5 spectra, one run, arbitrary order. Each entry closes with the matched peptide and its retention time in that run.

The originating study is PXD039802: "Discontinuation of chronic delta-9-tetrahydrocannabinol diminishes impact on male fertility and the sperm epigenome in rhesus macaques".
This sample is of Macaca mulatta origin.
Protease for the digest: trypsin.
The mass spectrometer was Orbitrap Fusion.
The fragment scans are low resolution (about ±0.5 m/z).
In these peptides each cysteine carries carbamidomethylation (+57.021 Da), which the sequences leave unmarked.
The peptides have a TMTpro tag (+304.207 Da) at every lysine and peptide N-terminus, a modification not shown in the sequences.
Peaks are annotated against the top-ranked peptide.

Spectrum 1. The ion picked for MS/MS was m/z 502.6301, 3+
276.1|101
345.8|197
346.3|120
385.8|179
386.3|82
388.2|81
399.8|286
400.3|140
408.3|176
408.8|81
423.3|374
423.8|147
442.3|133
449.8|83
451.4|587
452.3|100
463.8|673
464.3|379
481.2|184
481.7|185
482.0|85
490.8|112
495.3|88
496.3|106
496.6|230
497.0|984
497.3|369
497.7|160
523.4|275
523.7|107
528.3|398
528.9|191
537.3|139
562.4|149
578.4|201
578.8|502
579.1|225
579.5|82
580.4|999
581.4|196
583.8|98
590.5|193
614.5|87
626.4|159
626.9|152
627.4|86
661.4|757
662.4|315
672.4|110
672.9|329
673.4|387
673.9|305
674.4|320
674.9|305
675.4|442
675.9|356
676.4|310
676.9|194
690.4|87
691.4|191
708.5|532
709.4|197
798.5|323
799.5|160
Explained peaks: 399.8 (b4 2+), 423.3 (y4 2+), 451.4 (y1), 452.3 (y1 isotope), 463.8 (b5 2+), 497.0 (p-H2O 3+), 528.3 (b6 2+), 562.4 (a2 or y2-H2O), 580.4 (y2), 581.4 (y2 isotope), 590.5 (b2), 661.4 (b3), 662.4 (b3 isotope), 690.4 (y3-H2O), 691.4 (y3-NH3), 708.5 (y3), 709.4 (y3 isotope), 798.5 (b4), 799.5 (b4 isotope)
Candidate: WVAHQEK - 99%
tR = 44.8 min

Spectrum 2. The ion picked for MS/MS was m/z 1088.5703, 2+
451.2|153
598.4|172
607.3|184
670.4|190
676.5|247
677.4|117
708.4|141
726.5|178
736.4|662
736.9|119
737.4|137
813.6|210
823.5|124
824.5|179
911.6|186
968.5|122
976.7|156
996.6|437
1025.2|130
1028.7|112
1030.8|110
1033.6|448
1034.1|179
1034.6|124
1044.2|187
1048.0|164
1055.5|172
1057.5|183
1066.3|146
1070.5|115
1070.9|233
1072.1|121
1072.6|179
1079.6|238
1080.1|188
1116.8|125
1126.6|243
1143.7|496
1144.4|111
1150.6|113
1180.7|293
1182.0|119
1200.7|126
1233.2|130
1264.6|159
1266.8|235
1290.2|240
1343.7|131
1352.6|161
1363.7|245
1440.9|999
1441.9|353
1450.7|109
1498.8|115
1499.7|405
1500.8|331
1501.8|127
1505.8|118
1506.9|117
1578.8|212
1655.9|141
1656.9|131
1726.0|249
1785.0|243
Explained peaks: 598.4 (y2), 607.3 (b3), 726.5 (y4), 736.4 (b4), 813.6 (y5), 976.7 (y6), 996.6 (b6), 1033.6 (y7), 1079.6 (p-H2O 2+), 1126.6 (b7-NH3), 1143.7 (b7), 1180.7 (y8), 1200.7 (b8), 1343.7 (y9), 1363.7 (b9), 1440.9 (y10), 1441.9 (y10 isotope), 1450.7 (b10), 1578.8 (b12), 1726.0 (b13), 1785.0 (y13)
Candidate: SSQEPYFGYSGAFK - 99%
tR = 81.6 min

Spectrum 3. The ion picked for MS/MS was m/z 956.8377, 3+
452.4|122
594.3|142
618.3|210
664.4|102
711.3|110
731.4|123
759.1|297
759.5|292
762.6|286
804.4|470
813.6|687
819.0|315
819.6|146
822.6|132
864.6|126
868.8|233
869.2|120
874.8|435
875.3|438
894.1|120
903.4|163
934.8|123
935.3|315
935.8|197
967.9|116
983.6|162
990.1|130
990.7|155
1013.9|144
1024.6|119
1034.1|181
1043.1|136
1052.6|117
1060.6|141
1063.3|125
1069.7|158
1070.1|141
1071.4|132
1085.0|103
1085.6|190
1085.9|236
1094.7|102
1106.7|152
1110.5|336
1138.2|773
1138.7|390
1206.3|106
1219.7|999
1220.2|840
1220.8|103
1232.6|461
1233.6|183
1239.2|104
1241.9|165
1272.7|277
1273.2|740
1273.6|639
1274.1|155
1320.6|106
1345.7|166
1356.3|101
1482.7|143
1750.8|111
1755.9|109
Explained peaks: 452.4 (y8 2+), 594.3 (y5), 664.4 (y12-H2O 2+), 731.4 (y6), 762.6 (b12 2+), 804.4 (b5), 813.6 (b20 3+), 819.0 (b13 2+), 875.3 (b22 3+), 903.4 (y8), 935.3 (y17 2+), 983.6 (b16 2+), 1034.1 (b17 2+), 1060.6 (b18-H2O 2+), 1069.7 (b18 2+), 1138.2 (b19 2+), 1219.7 (b20 2+), 1232.6 (y11), 1233.6 (y11 isotope), 1239.2 (y23 2+), 1345.7 (y12), 1482.7 (y13), 1755.9 (y16)
Candidate: SPTTLPVITTAHISQNTAHYPSPM - 99%
tR = 82.1 min

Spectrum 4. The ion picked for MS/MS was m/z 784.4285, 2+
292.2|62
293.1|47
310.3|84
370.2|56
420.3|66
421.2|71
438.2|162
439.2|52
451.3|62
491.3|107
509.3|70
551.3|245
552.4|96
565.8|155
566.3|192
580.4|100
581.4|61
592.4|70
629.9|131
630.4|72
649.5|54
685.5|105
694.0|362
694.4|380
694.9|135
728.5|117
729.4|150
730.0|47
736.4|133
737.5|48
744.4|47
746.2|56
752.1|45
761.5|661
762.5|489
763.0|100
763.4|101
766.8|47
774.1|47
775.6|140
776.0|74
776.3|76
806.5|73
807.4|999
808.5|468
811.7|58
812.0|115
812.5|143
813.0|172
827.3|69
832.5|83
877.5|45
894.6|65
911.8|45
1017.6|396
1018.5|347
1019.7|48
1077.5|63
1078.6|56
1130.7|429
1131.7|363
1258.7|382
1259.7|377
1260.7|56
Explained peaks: 292.2 (y2-H2O), 310.3 (y2), 420.3 (y3-H2O), 421.2 (y3-NH3), 438.2 (y3), 439.2 (y3 isotope), 491.3 (b1), 551.3 (y4), 552.4 (y4 isotope), 592.4 (b2), 649.5 (b3), 736.4 (b4), 737.5 (b4 isotope), 744.4 (y6-NH3), 761.5 (y6), 775.6 (p-H2O 2+), 807.4 (b5), 808.5 (b5 isotope), 832.5 (y7), 1017.6 (b7), 1077.5 (y10), 1130.7 (b8), 1131.7 (b8 isotope), 1258.7 (b9), 1259.7 (b9 isotope)
Candidate: WTGSAPILQQY - 99%
tR = 99.0 min

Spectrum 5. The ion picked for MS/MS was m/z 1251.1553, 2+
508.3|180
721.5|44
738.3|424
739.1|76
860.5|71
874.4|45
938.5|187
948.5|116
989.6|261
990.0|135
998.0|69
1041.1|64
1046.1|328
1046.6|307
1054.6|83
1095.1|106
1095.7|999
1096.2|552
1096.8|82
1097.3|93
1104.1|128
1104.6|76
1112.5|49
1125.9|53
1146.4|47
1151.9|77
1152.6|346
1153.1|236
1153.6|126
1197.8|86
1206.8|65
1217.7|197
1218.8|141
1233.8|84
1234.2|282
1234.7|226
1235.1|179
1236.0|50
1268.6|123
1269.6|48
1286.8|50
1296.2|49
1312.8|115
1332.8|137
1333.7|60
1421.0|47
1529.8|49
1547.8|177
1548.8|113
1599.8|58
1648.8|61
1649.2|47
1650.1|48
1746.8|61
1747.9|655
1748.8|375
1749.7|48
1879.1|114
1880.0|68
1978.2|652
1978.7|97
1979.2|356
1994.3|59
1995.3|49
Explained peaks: 508.3 (y4), 860.5 (b5), 989.6 (b6), 1104.6 (b7), 1217.7 (b8), 1218.8 (b8 isotope), 1332.8 (b9), 1333.7 (b9 isotope), 1529.8 (b11-H2O), 1547.8 (b11), 1548.8 (b11 isotope), 1648.8 (b12), 1747.9 (b13), 1748.8 (b13 isotope)
Candidate: ITDLIEDLDSQTVM(+15.99)VLVNY - 99%
tR = 119.0 min